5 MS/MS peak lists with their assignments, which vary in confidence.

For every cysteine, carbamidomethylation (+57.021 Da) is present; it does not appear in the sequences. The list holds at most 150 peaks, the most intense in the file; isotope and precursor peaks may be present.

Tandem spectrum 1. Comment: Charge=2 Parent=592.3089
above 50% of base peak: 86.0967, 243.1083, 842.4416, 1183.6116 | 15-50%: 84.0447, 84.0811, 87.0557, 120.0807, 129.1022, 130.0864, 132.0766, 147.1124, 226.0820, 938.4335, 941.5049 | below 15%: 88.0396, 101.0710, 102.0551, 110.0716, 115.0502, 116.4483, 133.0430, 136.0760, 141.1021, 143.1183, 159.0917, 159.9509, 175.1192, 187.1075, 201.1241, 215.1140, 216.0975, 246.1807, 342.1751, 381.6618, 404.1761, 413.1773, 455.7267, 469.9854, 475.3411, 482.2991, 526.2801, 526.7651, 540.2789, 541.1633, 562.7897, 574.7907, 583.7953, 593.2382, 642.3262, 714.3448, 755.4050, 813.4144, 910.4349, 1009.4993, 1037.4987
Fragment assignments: no assignments
Best hit: no reliable match

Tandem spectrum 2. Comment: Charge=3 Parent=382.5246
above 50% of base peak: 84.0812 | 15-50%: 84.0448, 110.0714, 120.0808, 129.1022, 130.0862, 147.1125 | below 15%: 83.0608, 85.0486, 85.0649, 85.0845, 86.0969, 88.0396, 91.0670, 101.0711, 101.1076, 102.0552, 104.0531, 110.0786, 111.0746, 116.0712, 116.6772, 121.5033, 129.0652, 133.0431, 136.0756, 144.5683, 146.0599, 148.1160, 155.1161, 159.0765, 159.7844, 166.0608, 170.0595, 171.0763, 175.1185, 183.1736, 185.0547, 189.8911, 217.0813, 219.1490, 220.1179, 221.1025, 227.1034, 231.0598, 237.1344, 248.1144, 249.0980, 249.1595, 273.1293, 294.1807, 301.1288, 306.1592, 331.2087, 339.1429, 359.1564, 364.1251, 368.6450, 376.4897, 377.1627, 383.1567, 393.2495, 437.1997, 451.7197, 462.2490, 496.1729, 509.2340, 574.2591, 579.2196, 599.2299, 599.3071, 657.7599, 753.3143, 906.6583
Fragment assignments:
| m/z | ion |
|---|---|
| 147.1125 | y1 |
| 294.1807 | y2 |
| 393.2495 | y3 |
| 451.7197 | y7²⁺ |
| 509.2340 | y8²⁺ |
| 359.1564 | b3 |
| 753.3143 | b6 |
| 377.1627 | b6²⁺ |
| 129.1022 | y1-H2O |
| 130.0862 | y1-NH3 |
| 227.1034 | b2-NH3 |
| 171.0763 | b3-H2O²⁺ |
| 599.2299 | b5-NH3 |
| 368.6450 | b6-NH3²⁺ |
| 101.1076 | a1 |
| 84.0448 | immonium E-H2O |
| 84.0812 | immonium K-NH3 |
| 88.0396 | immonium D |
| 101.0711 | immonium Q |
| 102.0552 | immonium E |
| 110.0714 | immonium H |
| 120.0808 | immonium F |
| 85.0486 | immonium E-H2O iso1 |
| 85.0845 | immonium K-NH3 iso1 |
| 111.0746 | immonium H iso1 |
| 148.1160 | y1 iso1 |
Best hit: KDN[Deamidated]EQHVFK, confident, 98%

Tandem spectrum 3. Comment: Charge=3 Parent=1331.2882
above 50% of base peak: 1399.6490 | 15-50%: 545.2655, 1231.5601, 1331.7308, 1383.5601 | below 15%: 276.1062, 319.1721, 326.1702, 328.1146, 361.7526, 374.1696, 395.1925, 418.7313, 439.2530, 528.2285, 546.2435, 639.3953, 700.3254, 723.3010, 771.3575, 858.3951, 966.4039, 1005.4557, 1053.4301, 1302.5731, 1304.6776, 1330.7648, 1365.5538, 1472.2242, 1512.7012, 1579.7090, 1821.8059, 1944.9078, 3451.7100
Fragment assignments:
| m/z | ion |
|---|---|
| 319.1721 | y3 |
| 545.2655 | y5 |
| 771.3575 | y7 |
| 858.3951 | y8 |
| 1005.4557 | y9 |
| 1231.5601 | y11 |
| 1302.5731 | y12 |
| 1399.6490 | y13 |
| 700.3254 | y13²⁺ |
| 1512.7012 | y14 |
| 1944.9078 | y18 |
| 723.3010 | b6 |
| 966.4039 | b8 |
| 1053.4301 | b9 |
| 1383.5601 | b13 |
| 1821.8059 | b17 |
| 1365.5538 | b13-H2O |
| 326.1702 | int(PVE) |
| 374.1696 | int(PEF) |
| 395.1925 | int(PAPE) |
| 439.2530 | int(PVEL) |
Best hit: LHDNQN[Deamidated]GWSGDSAPVELILSDETLPAPEFSPEPESGR, likely, 75%; or LHDN[Deamidated]QNGWSGDSAPVELILSDETLPAPEFSPEPESGR, unlikely, 10%

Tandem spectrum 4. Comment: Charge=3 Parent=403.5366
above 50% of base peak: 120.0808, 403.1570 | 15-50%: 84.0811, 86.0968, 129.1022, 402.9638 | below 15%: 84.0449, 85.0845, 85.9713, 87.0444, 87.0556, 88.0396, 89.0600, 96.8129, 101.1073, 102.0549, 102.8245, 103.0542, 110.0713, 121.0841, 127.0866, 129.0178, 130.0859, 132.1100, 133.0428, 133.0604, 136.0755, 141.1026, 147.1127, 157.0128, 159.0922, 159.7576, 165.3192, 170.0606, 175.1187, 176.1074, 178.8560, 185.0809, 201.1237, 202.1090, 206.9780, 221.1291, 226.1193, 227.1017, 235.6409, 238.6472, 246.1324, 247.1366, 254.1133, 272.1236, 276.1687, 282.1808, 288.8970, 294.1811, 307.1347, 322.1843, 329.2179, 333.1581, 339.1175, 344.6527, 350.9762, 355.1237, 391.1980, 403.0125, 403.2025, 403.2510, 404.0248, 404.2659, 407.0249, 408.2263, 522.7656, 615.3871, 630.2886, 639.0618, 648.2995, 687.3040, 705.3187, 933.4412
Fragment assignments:
| m/z | ion |
|---|---|
| 147.1127 | y1 |
| 294.1811 | y2 |
| 408.2263 | y3 |
| 648.2995 | y5 |
| 705.3187 | y6 |
| 933.4412 | y8 |
| 276.1687 | b2 |
| 391.1980 | b3 |
| 129.1022 | y1-H2O |
| 130.0859 | y1-NH3 |
| 630.2886 | y5-H2O |
| 687.3040 | y6-H2O |
| 344.6527 | y6-NH3²⁺ |
| 355.1237 | int(E[Dehydrated]EN) |
| 84.0449 | immonium E-H2O |
| 84.0811 | immonium K-NH3 |
| 86.0968 | immonium L/I |
| 87.0556 | immonium N |
| 88.0396 | immonium D |
| 101.1073 | immonium K |
| 102.0549 | immonium E |
| 120.0808 | immonium F |
| 85.0845 | immonium K-NH3 iso1 |
| 121.0841 | immonium F iso1 |
Best hit: FKDLGE[Dehydrated]ENFK, possible, 45%; or FKDLGEE[Dehydrated]NFK, possible, 45%

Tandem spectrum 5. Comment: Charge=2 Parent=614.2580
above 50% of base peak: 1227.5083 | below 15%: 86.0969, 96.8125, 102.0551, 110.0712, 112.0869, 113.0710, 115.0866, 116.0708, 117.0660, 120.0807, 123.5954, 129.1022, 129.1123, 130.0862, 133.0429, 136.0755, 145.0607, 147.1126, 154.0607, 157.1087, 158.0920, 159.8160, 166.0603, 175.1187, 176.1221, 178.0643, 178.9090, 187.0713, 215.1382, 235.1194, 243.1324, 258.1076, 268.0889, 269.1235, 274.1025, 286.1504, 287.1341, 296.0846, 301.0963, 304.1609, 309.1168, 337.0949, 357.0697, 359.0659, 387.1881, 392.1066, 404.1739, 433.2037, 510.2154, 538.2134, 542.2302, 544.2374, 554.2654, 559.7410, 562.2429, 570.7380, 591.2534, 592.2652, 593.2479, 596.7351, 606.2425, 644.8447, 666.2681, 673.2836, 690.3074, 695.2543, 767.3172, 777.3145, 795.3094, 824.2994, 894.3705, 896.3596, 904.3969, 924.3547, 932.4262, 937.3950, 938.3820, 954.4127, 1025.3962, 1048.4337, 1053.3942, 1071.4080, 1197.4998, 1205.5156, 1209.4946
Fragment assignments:
| m/z | ion |
|---|---|
| 175.1187 | y1 |
| 304.1609 | y2 |
| 433.2037 | y3 |
| 562.2429 | y4 |
| 690.3074 | y5 |
| 954.4127 | y7 |
| 542.2302 | y8²⁺ |
| 570.7380 | y9²⁺ |
| 145.0607 | b2 |
| 274.1025 | b3 |
| 387.1881 | b4 |
| 538.2134 | b5 |
| 666.2681 | b6 |
| 795.3094 | b7 |
| 924.3547 | b8 |
| 1053.3942 | b9 |
| 157.1087 | y1-H2O |
| 158.0920 | y1-NH3 |
| 286.1504 | y2-H2O |
| 287.1341 | y2-NH3 |
| 544.2374 | y4-H2O |
| 673.2836 | y5-NH3 |
| 824.2994 | y6-NH3 |
| 937.3950 | y7-NH3 |
| 117.0660 | a2 |
| 510.2154 | a5 |
| 767.3172 | a7 |
| 896.3596 | a8 |
| 1025.3962 | a9 |
| 1227.5083 | p |
| 86.0969 | immonium L/I |
| 102.0551 | immonium E |
| 112.0869 | immonium R-NH3 |
| 129.1123 | immonium R |
| 176.1221 | y1 iso1 |
Best hit: SGELEQEEER with a sodium ion in place of a proton (+21.982 Da) (unlocalised), probable, 90%

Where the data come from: The sample originates from Homo sapiens. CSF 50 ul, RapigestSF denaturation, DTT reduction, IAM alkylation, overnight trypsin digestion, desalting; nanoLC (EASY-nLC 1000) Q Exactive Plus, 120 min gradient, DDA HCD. The digest was prepared with trypsin. Charge deconvolution was applied to those fragments whose charge was readable.